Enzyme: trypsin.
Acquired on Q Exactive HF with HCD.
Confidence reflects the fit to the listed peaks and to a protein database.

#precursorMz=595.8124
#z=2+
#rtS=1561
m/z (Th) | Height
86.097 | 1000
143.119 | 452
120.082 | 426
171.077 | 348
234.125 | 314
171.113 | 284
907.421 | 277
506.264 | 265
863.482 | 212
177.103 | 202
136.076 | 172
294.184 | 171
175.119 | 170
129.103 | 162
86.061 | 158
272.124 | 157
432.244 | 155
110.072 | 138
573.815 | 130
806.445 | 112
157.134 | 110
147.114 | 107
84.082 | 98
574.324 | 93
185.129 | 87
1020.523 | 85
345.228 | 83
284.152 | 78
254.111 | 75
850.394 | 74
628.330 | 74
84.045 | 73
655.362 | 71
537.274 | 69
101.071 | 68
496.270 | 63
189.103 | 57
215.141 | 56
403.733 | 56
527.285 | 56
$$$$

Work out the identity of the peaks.
* 147.114 = y1+ +K
* 294.184 = y2+ +F
* 506.264 = y4+ +PD
* 850.394 = y7+ +SQE
* 907.421 = y8+ +G
* 1020.523 = y9+ +L
* 171.113 = b2+ +GI
* 129.103 = y1-H2O+
* 143.119 = a2+
* 84.045 = immonium E-H2O
* 84.082 = immonium K-NH3
* 86.097 = immonium L/I
* 101.071 = immonium Q
* 120.082 = immonium F

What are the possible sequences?
GILGSQEPDFK
Estimated confidence: confident, 99%
Other possibilities: -

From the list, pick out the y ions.
y1, y2, y4, y7, y8 and y9.